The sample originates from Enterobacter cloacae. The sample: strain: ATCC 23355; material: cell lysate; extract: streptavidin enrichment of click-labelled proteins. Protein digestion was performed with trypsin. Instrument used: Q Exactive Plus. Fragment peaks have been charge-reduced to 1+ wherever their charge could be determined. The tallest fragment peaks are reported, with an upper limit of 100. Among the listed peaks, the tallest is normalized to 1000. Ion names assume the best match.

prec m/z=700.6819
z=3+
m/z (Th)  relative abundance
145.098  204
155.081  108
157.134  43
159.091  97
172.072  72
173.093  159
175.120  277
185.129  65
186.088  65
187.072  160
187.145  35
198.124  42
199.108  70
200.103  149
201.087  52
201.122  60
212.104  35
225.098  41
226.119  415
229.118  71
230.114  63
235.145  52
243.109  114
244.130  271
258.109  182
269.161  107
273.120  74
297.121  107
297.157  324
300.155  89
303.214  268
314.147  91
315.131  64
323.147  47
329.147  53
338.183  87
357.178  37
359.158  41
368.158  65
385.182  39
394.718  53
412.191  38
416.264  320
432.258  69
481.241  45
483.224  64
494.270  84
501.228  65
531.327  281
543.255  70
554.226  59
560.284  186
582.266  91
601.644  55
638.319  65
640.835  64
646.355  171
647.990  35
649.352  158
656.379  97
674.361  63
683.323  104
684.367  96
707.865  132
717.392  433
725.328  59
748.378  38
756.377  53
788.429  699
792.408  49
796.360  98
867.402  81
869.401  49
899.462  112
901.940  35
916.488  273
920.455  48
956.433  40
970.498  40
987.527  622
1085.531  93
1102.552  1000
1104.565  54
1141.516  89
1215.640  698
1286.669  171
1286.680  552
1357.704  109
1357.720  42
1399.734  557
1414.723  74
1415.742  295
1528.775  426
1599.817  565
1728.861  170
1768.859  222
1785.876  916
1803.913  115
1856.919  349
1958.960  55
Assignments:
1102.552 y10
1785.876 y18
788.429 y7
1215.640 y11
987.527 y9
1599.817 y16
717.392 y6
1528.775 y15
226.119 b3-H2O
1856.919 y19
297.157 b4-H2O
531.327 y4
175.120 y1
916.488 y8
244.130 b3
303.214 y2
1768.859 y18-NH3
145.098 internal AT-CO
258.109 internal AGE
646.355 y5
1286.669 y12
1728.861 y17
187.072 internal GE
173.093 internal AT
200.103 internal AQ
707.865 y14(2+)
243.109 internal ANG
899.462 y8-NH3
1357.704 y13
155.081 internal AT-H2O
297.121 internal EAN-H2O
796.360 b10-H2O
1085.531 y10-NH3
314.147 internal ANGA
300.155 internal ALD
494.270 y9(2+)
867.402 b11-H2O
1414.723 y14
172.072 internal NG
229.118 internal LD
432.258 y3
501.228 b6
185.129 internal AL
186.088 internal AN
483.224 b6-H2O
315.131 internal EAN
230.114 internal TAG
201.122 internal LD-CO
725.328 b9-H2O
329.147 internal AGEA
394.718 y7(2+)
756.377 y15-NH3(2+)
201.087 internal EA
920.455 y19-NH3(2+)
157.134 internal AL-CO
359.158 internal TAGE
970.498 y9-NH3
357.178 internal AADV
212.104 internal TAG-H2O
Rank 1: AATAGEANGAALDAQAADVEKR (confidence 98%)
PTMs: none; Elemental formula: C85H142N28O34; Theoretical neutral mass: 2099.0243 Da; Error: -0.2 ppm; Cleavages seen: 19 of 21; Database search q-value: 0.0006; Protein match: Fumarate reductase flavoprotein subunit (frdA, A0A7H8U9Y7); Location: 415-436; Measured neutral mass: 2099.024 Da